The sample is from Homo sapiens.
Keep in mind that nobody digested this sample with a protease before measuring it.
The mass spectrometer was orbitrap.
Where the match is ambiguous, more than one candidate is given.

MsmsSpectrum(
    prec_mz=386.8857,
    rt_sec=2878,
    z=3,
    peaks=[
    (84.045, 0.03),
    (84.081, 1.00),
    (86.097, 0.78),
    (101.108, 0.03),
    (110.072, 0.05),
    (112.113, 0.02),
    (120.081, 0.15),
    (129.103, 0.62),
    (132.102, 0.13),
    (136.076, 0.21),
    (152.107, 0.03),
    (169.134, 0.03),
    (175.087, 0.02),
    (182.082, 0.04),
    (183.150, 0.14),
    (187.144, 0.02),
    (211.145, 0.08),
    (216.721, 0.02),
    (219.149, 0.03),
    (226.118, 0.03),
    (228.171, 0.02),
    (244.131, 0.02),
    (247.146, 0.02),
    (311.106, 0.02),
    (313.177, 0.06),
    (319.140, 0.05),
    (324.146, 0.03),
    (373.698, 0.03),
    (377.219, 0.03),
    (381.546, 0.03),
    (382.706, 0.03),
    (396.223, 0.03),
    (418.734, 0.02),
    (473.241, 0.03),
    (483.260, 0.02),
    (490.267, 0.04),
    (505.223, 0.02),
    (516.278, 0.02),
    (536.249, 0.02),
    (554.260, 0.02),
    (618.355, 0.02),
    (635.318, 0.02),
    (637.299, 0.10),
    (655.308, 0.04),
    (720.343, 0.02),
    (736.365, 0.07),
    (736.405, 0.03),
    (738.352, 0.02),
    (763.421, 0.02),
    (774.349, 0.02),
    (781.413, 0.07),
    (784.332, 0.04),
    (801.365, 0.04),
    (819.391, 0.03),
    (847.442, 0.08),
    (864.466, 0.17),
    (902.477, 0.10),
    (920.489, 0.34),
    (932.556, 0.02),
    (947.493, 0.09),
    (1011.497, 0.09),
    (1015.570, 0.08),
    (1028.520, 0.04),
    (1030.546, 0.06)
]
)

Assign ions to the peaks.
182.082 y(1) +Y, 319.140 y(2) +H, 505.223 y(3) +W, 373.698 y(5)++ +IK, 1030.546 y(8) +LNG, 396.223 b(4)-NH3, 101.108 a(1), 84.081 K-NH3 immonium, 86.097 L/I immonium, 110.072 H immonium, 136.076 Y immonium

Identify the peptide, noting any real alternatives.
  KLNGIKWHY (probable, 95%)

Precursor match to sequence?
With a calculated m/z of 386.8855, the error comes to +0.6 ppm.